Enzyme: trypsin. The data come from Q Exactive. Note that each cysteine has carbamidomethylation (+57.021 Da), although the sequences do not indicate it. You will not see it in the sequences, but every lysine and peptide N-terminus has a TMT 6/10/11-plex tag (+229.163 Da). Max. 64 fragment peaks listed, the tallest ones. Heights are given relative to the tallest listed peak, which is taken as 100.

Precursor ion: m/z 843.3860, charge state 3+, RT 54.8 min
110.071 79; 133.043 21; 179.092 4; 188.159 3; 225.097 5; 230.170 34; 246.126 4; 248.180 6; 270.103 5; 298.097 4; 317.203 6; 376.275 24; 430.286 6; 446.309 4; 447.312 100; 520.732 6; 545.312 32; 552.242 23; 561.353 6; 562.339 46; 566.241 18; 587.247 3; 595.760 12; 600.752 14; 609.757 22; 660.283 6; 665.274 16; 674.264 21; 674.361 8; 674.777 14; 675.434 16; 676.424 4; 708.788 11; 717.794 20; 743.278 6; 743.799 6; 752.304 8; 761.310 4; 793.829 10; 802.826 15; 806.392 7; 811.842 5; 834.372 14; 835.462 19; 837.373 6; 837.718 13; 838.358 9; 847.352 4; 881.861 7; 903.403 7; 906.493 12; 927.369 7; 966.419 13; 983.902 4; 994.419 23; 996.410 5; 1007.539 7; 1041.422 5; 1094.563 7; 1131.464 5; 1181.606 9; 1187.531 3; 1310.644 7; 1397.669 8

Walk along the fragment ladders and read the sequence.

The neutral mass is 2527.136 Da for the 3+ precursor at m/z 843.3860.

Series: y; read from: C-terminus; start: water plus a proton (19.018):
y1 376.275: +357.257 = K(+229.16)
y2 447.312: +71.037 = A
y3 562.339: +115.027 = maybe D
y5 835.462: +273.123 = a gap that fits C(+57.02) + L/I, or S + W (order open)
y6 906.493: +71.031 = A
y7 1007.539: +101.046 = T
y8 1094.563: +87.024 = S
y9 1181.606: +87.043 = S
y10 1310.644: +129.038 = E
y11 1397.669: +87.025 = S
Remainder from the last y ion to MH+: 1130.47 = a gap that this step does not resolve

b ions, from the N-terminus, starting at a proton (1.007):
b1 317.203: +316.196 = S with the terminal +229.16
b2 430.286: +113.083 = L/I
b3 545.312: +115.026 = D
b4 674.361: +129.049 = E
b6 994.419: +320.058 = maybe C(+57.02) + C(+57.02)
b7 1131.464: +137.045 = H

That gives SLDE[320.058]HSESSTA[273.123][115.027]AK; these steps do not settle the rest. Any L could be I.

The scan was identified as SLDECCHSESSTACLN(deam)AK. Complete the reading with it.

- C(cam)C(cam): calculated 320.061, observed 320.058
- C(cam)L: calculated 273.115, observed 273.123
- N(deam): calculated 115.027, observed 115.027
The whole peptide comes to 2527.139 Da, against 2527.136 measured.

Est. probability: 0.99
Peak annotations: y1 = 376.275, y2 = 447.312, y3 = 562.339, y5 = 835.462, y6 = 906.493, y7 = 1007.539, y8 = 1094.563, y9 = 1181.606, y10 = 1310.644, y11 = 1397.669, b1 = 317.203, b2 = 430.286, b3 = 545.312, b4 = 674.361, b6 = 994.419, b7 = 1131.464, b7^2+ = 566.241, b8^2+ = 609.757, b10^2+ = 717.794, b11^2+ = 761.310, b12^2+ = 811.842, b13^2+ = 847.352, b14^2+ = 927.369, b15^2+ = 983.902, b16^2+ = 1041.422, b8-H2O^2+ = 600.752, b9-H2O^2+ = 665.274, b10-H2O^2+ = 708.788, b11-H2O^2+ = 752.304, b12-H2O^2+ = 802.826, a6 = 966.419, precursor-H2O^3+ = 837.373, precursor-NH3^3+ = 837.718, internal HS = 225.097, internal CH-CO = 270.103, internal CH = 298.097, H immonium = 110.071, C(cam) immonium = 133.043, tag ion = 230.170